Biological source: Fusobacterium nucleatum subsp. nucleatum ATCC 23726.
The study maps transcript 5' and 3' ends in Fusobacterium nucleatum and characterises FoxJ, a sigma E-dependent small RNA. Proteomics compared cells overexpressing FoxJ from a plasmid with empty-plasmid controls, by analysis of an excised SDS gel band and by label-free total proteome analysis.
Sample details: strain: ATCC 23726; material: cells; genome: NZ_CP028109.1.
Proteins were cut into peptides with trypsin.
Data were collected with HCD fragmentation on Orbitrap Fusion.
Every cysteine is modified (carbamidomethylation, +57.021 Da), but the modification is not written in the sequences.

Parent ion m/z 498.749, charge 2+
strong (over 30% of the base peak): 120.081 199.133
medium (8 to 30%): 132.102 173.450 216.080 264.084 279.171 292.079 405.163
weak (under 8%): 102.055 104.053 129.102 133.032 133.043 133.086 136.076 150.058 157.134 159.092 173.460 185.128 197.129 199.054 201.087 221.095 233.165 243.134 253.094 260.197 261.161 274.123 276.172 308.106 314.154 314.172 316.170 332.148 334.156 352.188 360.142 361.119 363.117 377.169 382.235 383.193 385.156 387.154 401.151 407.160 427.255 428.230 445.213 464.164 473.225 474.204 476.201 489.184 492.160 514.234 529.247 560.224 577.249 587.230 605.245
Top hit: CMIAELFI
Confidence in the match: very strong, 99%
PTMs: only the fixed ones
Molecular formula: C45H73N9O12S2
Monoisotopic mass: 995.4820 Da
Share of listed intensity explained: 60%
Bonds covered: 6 of 7
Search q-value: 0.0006
Source protein: Amidinotransferase (HMPREF0397_0388, D5RB03)
Neutral mass: 995.483 Da
Fragment ions:
y1	132.102
y2	279.171
b2	292.079
b3	405.163
b4	476.201
b5	605.245
y2-H2O	261.161
b3-H2O	387.154
b5-H2O	587.230
a1	133.043
a2	264.084
a3	377.169
a5	577.249
int(IA-CO)	157.134
int(IA)	185.128
int(AE)	201.087
int(EL)	243.134
int(IAE)	314.172
int(MIA)	316.170
int(IAEL)	427.255
int(MIAE)	445.213
imm E	102.055
imm M	104.053
imm F	120.081